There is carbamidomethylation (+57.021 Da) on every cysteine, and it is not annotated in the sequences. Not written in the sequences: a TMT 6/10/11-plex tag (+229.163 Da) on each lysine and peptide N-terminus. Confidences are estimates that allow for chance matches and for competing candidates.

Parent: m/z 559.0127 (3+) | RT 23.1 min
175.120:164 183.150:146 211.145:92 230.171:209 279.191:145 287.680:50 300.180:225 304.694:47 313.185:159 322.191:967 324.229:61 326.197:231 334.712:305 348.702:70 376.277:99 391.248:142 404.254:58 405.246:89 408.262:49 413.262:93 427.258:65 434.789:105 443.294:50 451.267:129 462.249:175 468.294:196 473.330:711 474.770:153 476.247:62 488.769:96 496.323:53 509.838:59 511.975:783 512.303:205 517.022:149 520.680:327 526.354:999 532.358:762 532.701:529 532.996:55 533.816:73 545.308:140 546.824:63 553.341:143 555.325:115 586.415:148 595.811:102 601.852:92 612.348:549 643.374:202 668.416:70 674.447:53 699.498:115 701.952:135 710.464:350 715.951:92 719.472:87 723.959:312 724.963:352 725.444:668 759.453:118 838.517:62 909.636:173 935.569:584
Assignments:
526.354,precursor-98^3+
473.330,y2
334.712,b4-98^2+
230.171,cleaved tag
909.636,y6
586.415,y3
553.341,precursor-17^3+
545.308,b7^2+
699.498,y4
376.277,y1
488.769,b6^2+
601.852,b8^2+
668.416,b4-98
324.229,internal PIL
496.323,b7-98^2+
443.294,b2
Possible peptides:
  GRRS(+79.97)PILLPK (0.99)
Mods: phosphorylation on S4; Monoisotopic mass: 1674.0112 Da; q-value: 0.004

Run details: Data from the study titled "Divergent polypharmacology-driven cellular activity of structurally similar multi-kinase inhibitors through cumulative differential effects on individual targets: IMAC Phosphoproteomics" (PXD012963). Source organism: Homo sapiens. Recorded for this sample: strain: NCI-H1155; material: cells; health: lung cancer cell line; dose: 1 µM; time: 3 h; extract: IMAC phosphopeptide enrichment; tmt channels: DMSO vehicle, foretinib, cabozantinib (duplicates each). The protease here was trypsin. These spectra were measured on Q Exactive.